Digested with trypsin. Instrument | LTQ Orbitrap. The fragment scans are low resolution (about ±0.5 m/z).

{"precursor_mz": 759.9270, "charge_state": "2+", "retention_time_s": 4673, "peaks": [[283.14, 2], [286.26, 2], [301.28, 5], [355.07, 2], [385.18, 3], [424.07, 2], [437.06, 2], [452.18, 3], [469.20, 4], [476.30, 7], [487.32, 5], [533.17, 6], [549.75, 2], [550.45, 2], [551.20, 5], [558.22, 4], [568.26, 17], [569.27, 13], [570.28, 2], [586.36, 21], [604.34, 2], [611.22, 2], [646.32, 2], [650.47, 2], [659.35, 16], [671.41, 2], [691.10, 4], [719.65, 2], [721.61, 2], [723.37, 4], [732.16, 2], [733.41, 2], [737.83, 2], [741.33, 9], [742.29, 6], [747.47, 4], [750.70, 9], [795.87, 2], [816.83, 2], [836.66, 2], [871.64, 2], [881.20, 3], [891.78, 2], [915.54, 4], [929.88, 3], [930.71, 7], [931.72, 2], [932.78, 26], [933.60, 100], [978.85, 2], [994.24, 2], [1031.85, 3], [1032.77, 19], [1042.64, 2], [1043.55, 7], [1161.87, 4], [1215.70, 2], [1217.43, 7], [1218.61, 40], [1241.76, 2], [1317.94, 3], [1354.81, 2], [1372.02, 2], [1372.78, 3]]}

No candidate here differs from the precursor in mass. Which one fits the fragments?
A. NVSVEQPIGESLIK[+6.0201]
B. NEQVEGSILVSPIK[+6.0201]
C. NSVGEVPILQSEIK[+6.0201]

Best fit: C
A count of matched b and y ions gives 2 for A, 1 for B and 11 for C.

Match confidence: confident
Labelled peaks:
- y6, 723.37
- y8, 933.60
- y9, 1032.77
- y10, 1161.87
- y11, 1218.61
- y12, 1317.94
- y12^2, 659.35
- b3, 301.28
- b5, 487.32
- b6, 586.36
- y8-18, 915.54
- b5-18, 469.20
- b6-18, 568.26
- a6, 558.22
- precursor-18^2, 750.70